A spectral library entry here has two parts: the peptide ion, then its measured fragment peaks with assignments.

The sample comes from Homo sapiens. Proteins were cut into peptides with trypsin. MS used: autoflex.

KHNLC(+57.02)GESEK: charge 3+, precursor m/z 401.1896
218.056 : 21
240.137 : 25
248.106 : 28
249.135 : 32 (b2-17)
252.107 : 38
256.092 : 26
262.141 : 21
276.158 : 31 (y2)
313.164 : 35
329.822 : 19
337.114 : 21
347.097 : 40
347.684 : 27
363.179 : 100 (b3-17)
365.190 : 31 (internal HNL)
380.203 : 58 (b3)
384.199 : 24
389.172 : 18
390.190 : 21
393.191 : 20
429.273 : 19
435.134 : 17
474.205 : 29
492.214 : 22
493.285 : 28 (b4)
508.190 : 26
511.128 : 22
513.188 : 22
549.252 : 84 (y5)
570.290 : 19
575.321 : 20
672.360 : 87
673.355 : 24
692.241 : 21
709.282 : 57 (y6)
710.345 : 31 (b6)
711.290 : 18
721.255 : 17
790.297 : 18
839.383 : 19 (b7)
ID confidence: almost certain